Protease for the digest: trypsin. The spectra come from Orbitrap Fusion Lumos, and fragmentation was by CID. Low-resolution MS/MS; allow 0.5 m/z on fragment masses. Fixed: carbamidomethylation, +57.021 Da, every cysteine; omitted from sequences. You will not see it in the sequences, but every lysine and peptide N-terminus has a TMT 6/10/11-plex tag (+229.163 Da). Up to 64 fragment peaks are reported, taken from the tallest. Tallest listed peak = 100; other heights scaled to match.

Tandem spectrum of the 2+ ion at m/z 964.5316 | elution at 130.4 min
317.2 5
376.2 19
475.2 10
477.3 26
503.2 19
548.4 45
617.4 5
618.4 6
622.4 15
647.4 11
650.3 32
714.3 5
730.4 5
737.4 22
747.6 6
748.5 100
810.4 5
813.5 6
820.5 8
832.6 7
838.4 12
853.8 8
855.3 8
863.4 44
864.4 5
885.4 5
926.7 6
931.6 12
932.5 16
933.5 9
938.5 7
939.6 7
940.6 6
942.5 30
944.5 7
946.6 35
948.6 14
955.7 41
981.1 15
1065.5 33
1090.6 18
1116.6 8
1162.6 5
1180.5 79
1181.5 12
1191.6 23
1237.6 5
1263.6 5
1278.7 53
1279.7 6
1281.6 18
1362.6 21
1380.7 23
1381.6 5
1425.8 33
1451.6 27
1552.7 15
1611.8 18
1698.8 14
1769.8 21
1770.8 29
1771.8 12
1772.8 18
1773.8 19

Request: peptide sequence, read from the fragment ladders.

The neutral mass calculated from the precursor m/z 964.5316 and charge 2+ is 1927.049 Da.

y series, C-terminal residue first, counted from water plus a proton (19.018):
y1 376.2: +357.2 = K(+229.16)
y2 477.3: +101.1 = T
y3 548.4: +71.1 = A
y4 647.4: +99.0 = V
y5 748.5: +101.1 = T
y6 863.4: +114.9 = D
y8 1090.6: +227.2 = maybe A + R, or L/I + N, or Q + V; order not shown
y9 1191.6: +101.0 = T
y10 1278.7: +87.1 = S
y11 1425.8: +147.1 = F
y12 1611.8: +186.0 = W
MH+ - last y ion: 316.3 = S with the terminal +229.16

b series, read from the N-terminus, beginning at a proton (1.007):
b1 317.2: +316.2 = S with the terminal +229.16
b2 503.2: +186.0 = W
b3 650.3: +147.1 = F
b4 737.4: +87.1 = S
b5 838.4: +101.0 = T
b7 1065.5: +227.1 = maybe A + R, or L/I + N, or Q + V; order not shown
b8 1180.5: +115.0 = D
b9 1281.6: +101.1 = T
b10 1380.7: +99.1 = V
b11 1451.6: +70.9 = A
b12 1552.7: +101.1 = T
The gap from the last b ion to the whole peptide (MH+, less water) is 357.3, which corresponds to K(+229.16)

What the steps support is SWFST[227.1]DTVATK; they leave the rest open.

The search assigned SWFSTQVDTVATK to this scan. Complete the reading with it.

The gap of 227.1 is QV, calculated 227.127.
The peptide's calculated mass is 1927.046 Da.

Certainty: 0.99
Annotation: {"317.2": "b1", "376.2": "y1", "475.2": "a2", "477.3": "y2", "503.2": "b2", "548.4": "y3", "622.4": "a3", "647.4": "y4", "650.3": "b3", "730.4": "y5-18", "737.4": "b4", "748.5": "y5", "810.4": "a5", "820.5": "b5-18", "838.4": "b5", "863.4": "y6", "864.4": "y6 M+1", "938.5": "a6", "944.5": "y7-18", "948.6": "b6-18", "955.7": "precursor-18(2+)", "1065.5": "b7", "1090.6": "y8", "1162.6": "b8-18", "1180.5": "b8", "1181.5": "b8 M+1", "1191.6": "y9", "1263.6": "b9-18", "1278.7": "y10", "1279.7": "y10 M+1", "1281.6": "b9", "1362.6": "b10-18", "1380.7": "b10", "1381.6": "b10 M+1", "1425.8": "y11", "1451.6": "b11", "1552.7": "b12", "1611.8": "y12"}